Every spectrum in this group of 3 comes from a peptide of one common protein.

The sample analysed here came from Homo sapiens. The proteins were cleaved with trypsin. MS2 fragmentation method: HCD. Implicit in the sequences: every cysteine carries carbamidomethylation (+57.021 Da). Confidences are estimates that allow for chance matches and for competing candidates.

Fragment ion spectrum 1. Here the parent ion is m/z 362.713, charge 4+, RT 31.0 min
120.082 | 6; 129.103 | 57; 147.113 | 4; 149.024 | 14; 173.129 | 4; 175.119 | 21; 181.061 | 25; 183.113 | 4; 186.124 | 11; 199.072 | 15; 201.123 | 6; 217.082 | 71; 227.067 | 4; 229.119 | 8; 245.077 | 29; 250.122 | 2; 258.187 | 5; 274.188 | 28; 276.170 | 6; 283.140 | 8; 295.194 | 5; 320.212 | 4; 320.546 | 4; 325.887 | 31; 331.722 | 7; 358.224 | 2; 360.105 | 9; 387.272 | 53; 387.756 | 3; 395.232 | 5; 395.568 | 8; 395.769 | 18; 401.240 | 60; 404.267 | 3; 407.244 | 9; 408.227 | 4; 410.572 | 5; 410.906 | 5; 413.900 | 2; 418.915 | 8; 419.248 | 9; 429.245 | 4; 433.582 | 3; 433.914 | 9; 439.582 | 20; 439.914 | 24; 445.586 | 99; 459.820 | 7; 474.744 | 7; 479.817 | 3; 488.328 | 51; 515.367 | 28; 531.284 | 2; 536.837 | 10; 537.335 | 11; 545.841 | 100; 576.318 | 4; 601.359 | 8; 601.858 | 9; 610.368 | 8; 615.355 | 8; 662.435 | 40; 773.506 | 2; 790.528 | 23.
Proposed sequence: IDEDGKKFKIVR
Confidence: 99%
Peak labels:
545.841 y9^2+
445.586 y11^3+
217.082 int DE-28
387.272 y3
488.328 y8^2+
662.435 y5
325.887 y8^3+
245.077 int DE
515.367 y4
274.188 y2
790.528 y6
175.119 y1
395.769 y6^2+
186.124 int GK
537.335 y9-18^2+ M+1
536.837 y9-18^2+
360.105 int DED
407.244 y10^3+
601.858 y10-18^2+ M+1
601.359 y10-18^2+
610.368 y10^2+
229.119 b2
331.722 y5^2+
459.820 y7^2+
201.123 a2
120.082 F immonium
276.170 int KF
258.187 y4^2+
227.067 int DE-18
429.245 int DGKK
404.267 int KKF
479.817 y8-17^2+
773.506 y6-17
531.284 b9^2+

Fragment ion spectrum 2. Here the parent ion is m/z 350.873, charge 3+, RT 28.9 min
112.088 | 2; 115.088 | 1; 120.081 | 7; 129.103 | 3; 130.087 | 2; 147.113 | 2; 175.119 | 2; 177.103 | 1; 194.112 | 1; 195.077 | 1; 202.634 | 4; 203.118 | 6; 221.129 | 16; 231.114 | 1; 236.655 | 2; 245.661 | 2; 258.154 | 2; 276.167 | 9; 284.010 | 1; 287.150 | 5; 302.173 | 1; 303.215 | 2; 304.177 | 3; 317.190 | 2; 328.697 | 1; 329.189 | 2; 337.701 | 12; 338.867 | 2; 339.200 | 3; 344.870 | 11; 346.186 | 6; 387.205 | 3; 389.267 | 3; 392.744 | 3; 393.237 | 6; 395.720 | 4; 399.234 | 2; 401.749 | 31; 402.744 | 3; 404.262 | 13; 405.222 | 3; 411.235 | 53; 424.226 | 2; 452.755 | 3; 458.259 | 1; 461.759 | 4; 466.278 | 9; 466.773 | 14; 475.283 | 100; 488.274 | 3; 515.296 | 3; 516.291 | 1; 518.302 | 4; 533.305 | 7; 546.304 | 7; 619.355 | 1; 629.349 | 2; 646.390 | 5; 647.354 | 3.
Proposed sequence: TFRIETRK
Confidence: 99%
Peak labels:
475.283 y7^2+
401.749 y6^2+
221.129 a2
466.773 y7-17^2+
404.262 y3
344.870 p-18^3+
466.278 y7-18^2+
546.304 int FRIE
120.081 F immonium
533.305 y4
203.118 b3^2+
393.237 y6-17^2+
646.390 y5
202.634 y3^2+
647.354 b5
405.222 b3
129.103 y1-18
392.744 y6-18^2+
515.296 y4-18
452.755 b7^2+
304.177 int FR
399.234 int RIE
317.190 y7^3+
258.154 y4-18^2+
130.087 y1-17
147.113 y1
112.088 R-17 immonium
303.215 y2
194.112 b3-18^2+
619.355 a5
231.114 b2-18

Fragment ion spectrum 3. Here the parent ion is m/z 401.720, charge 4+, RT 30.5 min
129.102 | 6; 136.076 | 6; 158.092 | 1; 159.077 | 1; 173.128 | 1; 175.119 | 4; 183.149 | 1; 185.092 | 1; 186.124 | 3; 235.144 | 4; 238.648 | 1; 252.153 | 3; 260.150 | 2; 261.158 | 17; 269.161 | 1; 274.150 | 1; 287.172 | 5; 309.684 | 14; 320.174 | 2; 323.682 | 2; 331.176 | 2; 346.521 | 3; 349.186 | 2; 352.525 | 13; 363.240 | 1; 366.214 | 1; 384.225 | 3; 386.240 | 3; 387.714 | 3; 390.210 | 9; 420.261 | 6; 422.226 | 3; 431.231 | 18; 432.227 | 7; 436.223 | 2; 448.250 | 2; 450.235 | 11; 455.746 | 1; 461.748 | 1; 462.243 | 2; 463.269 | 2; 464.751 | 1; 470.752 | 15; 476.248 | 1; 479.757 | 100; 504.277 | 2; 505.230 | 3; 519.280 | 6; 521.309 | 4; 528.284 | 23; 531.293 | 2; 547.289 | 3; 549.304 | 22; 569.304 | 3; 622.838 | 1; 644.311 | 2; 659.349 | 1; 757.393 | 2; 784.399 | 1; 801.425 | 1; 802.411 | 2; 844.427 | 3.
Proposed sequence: TGKYVPPSLRDGASR
Confidence: 99%
Peak labels:
479.757 y9^2+
528.284 y10^2+
549.304 b5
431.231 y8^2+
470.752 y9-18^2+
352.525 y10^3+
450.235 b4
390.210 y4
432.227 b4-18
519.280 y10-18^2+
136.076 Y immonium
287.172 b3
175.119 y1
521.309 a5
844.427 y8-17
387.714 y7^2+
569.304 y11-17^2+
422.226 y8-18^2+
186.124 int GK
320.174 y9^3+
323.682 b6^2+
531.293 b5-18
331.176 y6^2+
757.393 y7-17
644.311 y6-17
349.186 int GKY
659.349 y12^2+
159.077 b2
158.092 y1-17
185.092 int PS
269.161 b3-18

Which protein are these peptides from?
Eukaryotic translation initiation factor 3 subunit G (EIF3G, O75821).

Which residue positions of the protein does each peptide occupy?
IDEDGKKFKIVR (72-83), TFRIETRK (84-91), TGKYVPPSLRDGASR (210-224).

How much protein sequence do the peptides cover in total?
35 out of 320 residues (11%).